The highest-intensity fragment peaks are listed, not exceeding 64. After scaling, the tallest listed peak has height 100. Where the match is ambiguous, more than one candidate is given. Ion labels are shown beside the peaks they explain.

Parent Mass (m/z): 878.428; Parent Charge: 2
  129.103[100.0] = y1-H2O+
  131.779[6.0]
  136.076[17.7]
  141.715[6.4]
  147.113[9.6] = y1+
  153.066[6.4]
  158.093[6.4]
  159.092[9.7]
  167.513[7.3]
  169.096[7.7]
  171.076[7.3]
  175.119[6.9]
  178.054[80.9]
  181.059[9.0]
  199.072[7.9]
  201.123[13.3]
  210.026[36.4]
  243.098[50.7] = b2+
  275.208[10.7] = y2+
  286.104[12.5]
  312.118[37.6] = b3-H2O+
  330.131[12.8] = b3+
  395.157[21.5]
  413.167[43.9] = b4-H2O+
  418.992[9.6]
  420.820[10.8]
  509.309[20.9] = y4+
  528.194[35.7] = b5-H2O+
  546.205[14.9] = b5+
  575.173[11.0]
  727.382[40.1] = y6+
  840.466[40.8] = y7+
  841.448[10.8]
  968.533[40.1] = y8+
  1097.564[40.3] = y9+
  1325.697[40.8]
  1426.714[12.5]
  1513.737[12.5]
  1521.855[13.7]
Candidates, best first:
- [Acetyl]-AESTDLEQLMSSFKK [99%]
PTMs: acetylation on the N-terminus | Formula: C75H122N18O28S | Bond coverage: 10 of 14 | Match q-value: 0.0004 | Order taken from the database: A1-E2, T4-D5, M10-S11, S12-F13

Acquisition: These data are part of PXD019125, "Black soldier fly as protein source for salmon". Organism of origin: Salmo salar. Experimental condition: material: skin mucus; time: 7 weeks of feeding. Proteolytic enzyme: trypsin. Which instrument and fragmentation? Q Exactive and HCD.